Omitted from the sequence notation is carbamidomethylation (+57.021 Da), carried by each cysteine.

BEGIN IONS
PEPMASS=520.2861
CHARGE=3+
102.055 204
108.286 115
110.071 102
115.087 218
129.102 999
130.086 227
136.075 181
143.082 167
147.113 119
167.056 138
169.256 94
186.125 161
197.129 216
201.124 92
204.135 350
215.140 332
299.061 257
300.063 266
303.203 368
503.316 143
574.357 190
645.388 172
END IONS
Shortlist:
1. ELDGKGATAAAATVVGK (strong)
PTMs: none
Monoisotopic mass: 1557.8362 Da
Bonds covered: 6 of 16
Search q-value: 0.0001
Organism: Cupriavidus necator
Stretches of unproven order: E1-A10, T13-V14
Interpreted peaks: 147.11 = y1, 204.14 = y2, 303.20 = y3, 503.32 = y5, 574.36 = y6, 645.39 = y7, 129.10 = y1-H2O, 130.09 = y1-NH3, 186.13 = y2-H2O, 102.06 = a1, 215.14 = a2, 115.09 = internal AA-CO, 143.08 = internal AA, 201.12 = internal TV

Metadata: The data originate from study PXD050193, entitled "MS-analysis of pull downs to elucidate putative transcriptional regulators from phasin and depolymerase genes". The sample was taken from Cupriavidus necator H16. Conditions of this sample: strain: Re2058/pCB113 (derived from H16); material: promoter pull-down eluate from crude protein extract; medium: mineral salts medium with canola oil and urea; treatment: promoter DNA pull-down. The proteins underwent trypsin digestion. The instrument in this experiment was Q Exactive HF. Fragments with a clear isotope pattern were recalculated as singly charged ions.